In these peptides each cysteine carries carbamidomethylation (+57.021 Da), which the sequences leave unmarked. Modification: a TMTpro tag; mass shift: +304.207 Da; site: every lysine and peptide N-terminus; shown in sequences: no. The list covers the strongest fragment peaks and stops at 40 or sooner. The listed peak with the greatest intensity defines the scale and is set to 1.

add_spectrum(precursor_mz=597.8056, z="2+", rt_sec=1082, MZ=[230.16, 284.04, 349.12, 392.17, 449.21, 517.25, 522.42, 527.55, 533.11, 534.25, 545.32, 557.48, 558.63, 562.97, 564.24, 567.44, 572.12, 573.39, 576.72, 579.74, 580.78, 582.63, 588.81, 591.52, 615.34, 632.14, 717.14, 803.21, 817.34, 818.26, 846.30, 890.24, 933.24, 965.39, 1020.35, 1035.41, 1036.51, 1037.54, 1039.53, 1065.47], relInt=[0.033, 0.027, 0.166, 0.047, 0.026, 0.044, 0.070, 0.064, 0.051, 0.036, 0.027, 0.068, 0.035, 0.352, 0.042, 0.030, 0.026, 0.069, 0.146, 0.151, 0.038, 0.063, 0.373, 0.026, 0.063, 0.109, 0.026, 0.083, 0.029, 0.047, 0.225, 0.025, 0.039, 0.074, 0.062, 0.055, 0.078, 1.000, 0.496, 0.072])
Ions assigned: 349.12 = y3, 392.17 = b1, 449.21 = b2, 517.25 = y5-18, 545.32 = b3-18, 588.81 = precursor-18^2, 632.14 = y6, 717.14 = b5, 803.21 = y8, 818.26 = a6, 846.30 = b6, 933.24 = b7, 1020.35 = b8
Plausible peptides:
* SGNPGESSR - 99%
Modified residues: only the fixed ones; Elemental formula: C41[13C]7H80N14[15N]2O19; Share of listed intensity explained: 28%; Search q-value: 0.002; Protein match: Target of rapamycin complex subunit LST8 (MLST8, Q9BVC4); Protein positions: 262-270; Taxon: Homo sapiens; Observed mass: 1193.597 Da; Order not shown by the fragments: P4-G5

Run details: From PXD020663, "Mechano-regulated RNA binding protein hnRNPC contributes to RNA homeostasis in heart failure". The sample comes from Homo sapiens. Digested with trypsin. Instrument: Orbitrap Fusion Lumos (fragmentation by CID). Fragments were measured at unit resolution, so match them within 0.5 m/z.